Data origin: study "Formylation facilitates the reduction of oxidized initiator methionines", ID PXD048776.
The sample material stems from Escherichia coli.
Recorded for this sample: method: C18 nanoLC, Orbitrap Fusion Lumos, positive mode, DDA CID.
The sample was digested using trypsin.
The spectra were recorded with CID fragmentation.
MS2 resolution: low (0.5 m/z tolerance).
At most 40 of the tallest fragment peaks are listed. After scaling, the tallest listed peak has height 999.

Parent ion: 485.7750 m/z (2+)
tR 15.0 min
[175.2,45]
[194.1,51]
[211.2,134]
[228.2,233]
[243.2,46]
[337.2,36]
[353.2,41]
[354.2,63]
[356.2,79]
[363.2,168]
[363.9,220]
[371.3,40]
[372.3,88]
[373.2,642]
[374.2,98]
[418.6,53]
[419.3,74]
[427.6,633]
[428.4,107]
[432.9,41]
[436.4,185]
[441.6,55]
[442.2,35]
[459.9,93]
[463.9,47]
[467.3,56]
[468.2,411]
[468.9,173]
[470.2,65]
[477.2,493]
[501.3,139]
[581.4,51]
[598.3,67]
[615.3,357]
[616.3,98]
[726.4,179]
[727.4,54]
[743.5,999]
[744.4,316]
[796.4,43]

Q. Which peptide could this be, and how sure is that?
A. VQQNKPTR (99%)

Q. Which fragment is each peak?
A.
  175.2 y(1)
  211.2 b(2)-NH3
  228.2 b(2)
  363.2 y(6)-H2O^2+
  372.3 y(6)^2+
  373.2 y(3)
  374.2 y(3) iso1
  436.4 y(7)^2+
  442.2 a(4)
  470.2 b(4)
  477.2 p-H2O^2+
  501.3 y(4)
  581.4 b(5)-NH3
  615.3 y(5)
  616.3 y(5) iso1
  726.4 y(6)-NH3
  727.4 y(6)-NH3 iso1
  743.5 y(6)
  744.4 y(6) iso1
  796.4 b(7)

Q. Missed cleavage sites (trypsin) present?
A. There are none.

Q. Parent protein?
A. Large ribosomal subunit protein bL32 (rpmF, P0A7N5), residues 3 to 10.

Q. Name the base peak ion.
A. The ion y(6) accounts for m/z 743.5: the last 6 residues (QNKPTR), charge 1+.

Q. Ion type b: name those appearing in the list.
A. b2, b4 and b7.